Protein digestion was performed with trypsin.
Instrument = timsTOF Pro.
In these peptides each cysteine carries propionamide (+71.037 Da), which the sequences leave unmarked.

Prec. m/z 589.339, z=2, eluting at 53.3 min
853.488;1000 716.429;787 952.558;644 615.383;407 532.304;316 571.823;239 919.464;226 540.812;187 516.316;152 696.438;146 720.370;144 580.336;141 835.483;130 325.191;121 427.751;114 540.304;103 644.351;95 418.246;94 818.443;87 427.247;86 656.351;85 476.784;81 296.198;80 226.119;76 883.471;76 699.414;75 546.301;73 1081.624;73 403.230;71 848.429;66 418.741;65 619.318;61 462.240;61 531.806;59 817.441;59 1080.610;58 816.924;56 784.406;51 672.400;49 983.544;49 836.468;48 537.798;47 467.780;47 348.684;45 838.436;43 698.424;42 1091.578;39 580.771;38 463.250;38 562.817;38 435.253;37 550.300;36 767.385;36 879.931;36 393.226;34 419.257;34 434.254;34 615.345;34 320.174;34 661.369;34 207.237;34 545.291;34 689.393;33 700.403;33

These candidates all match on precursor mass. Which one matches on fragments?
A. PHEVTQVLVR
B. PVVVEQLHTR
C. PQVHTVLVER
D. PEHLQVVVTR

Final answer: C, PQVHTVLVER. Matched b and y fragment ions: 2 for A, 3 for B, 13 for C and 2 for D.

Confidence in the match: very high
Annotation:
| m/z | ion |
|---|---|
| 403.23 | y3 |
| 516.32 | y4 |
| 615.38 | y5 |
| 716.43 | y6 |
| 853.49 | y7 |
| 427.25 | y7++ |
| 952.56 | y8 |
| 476.78 | y8++ |
| 1080.61 | y9 |
| 540.81 | y9++ |
| 226.12 | b2 |
| 325.19 | b3 |
| 462.24 | b4 |
| 698.42 | y6-H2O |
| 699.41 | y6-NH3 |
| 835.48 | y7-H2O |
| 836.47 | y7-NH3 |
| 418.25 | y7-H2O++ |
| 418.74 | y7-NH3++ |
| 467.78 | y8-H2O++ |
| 531.81 | y9-H2O++ |
| 532.30 | y9-NH3++ |
| 545.29 | b5-H2O |
| 644.35 | b6-H2O |
| 434.25 | a4 |
| 580.34 | parent-H2O++ |